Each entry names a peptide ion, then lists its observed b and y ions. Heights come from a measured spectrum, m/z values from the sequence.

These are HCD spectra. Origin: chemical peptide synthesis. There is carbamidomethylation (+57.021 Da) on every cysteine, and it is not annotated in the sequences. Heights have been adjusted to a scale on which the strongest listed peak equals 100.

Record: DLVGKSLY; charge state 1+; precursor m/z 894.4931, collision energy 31
182.081/14 = y1,
229.118/100 = b2,
295.165/13 = y2,
328.187/40 = b3,
382.197/8 = y3,
385.208/75 = b4,
510.292/25 = y4,
513.303/17 = b5,
567.314/42 = y5,
600.335/60 = b6,
666.382/11 = y6,
713.419/28 = b7,
779.466/3 = y7

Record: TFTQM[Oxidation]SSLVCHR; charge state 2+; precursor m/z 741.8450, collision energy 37
175.119/55 = y1,
249.123/63 = b2,
312.178/27 = y2,
350.171/8 = b3,
472.209/64 = y3,
503.234/6 = y8^2,
571.277/48 = y4,
617.787/4 = y10^2,
684.361/32 = y5,
771.393/47 = y6,
858.425/100 = y7,
1005.460/24 = y8,
1133.519/6 = y9,
1234.567/7 = y10

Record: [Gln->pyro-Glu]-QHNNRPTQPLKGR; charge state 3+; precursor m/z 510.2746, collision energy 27
175.119/3 = y1,
232.140/4 = y2,
249.098/34 = b2,
285.690/42 = y5^2,
317.146/12 = b5^2,
360.235/11 = y3,
363.141/12 = b3,
416.196/12 = b7^2,
448.769/9 = y8^2,
473.319/7 = y4,
477.184/3 = b4,
480.226/68 = b8^2,
526.820/12 = y9^2,
570.372/100 = y5,
583.841/25 = y10^2,
633.285/8 = b5,
640.863/69 = y11^2,
698.431/7 = y6,
831.386/6 = b7,
896.531/5 = y8,
959.444/16 = b8

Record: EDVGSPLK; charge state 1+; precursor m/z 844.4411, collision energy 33
147.113/16 = y1,
245.077/8 = b2,
260.197/12 = y2,
344.145/2 = b3,
357.250/100 = y3,
401.167/3 = b4,
444.282/15 = y4,
488.199/6 = b5,
501.303/15 = y5,
585.251/4 = b6,
600.372/40 = y6,
698.336/3 = b7,
715.398/5 = y7

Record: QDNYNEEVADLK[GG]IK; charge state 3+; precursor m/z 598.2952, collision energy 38
147.113/23 = y1,
244.093/30 = b2,
260.197/24 = y2,
358.136/21 = b3,
502.335/67 = y3,
521.199/28 = b4,
615.419/35 = y4,
635.242/17 = b5,
730.446/51 = y5,
764.285/16 = b6,
801.483/100 = y6,
893.327/16 = b7,
900.551/33 = y7,
1029.594/9 = y8

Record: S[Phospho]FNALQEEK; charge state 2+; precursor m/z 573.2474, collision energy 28
147.113/11 = y1,
276.155/13 = y2,
315.074/7 = b2,
405.198/11 = y3,
416.214/6 = y7^2,
429.117/8 = b3,
500.154/6 = b4,
533.257/26 = y4,
646.341/44 = y5,
717.378/100 = y6,
831.421/52 = y7,
978.489/5 = y8

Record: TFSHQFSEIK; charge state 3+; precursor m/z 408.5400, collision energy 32
147.113/100 = y1,
249.123/7 = b2,
260.197/80 = y2,
389.239/3 = y3,
444.732/46 = y7^2,
473.214/3 = b4,
476.271/22 = y4,
488.248/39 = y8^2,
561.783/12 = y9^2,
601.273/4 = b5,
623.340/36 = y5,
751.398/38 = y6,
888.457/8 = y7,
975.489/2 = y8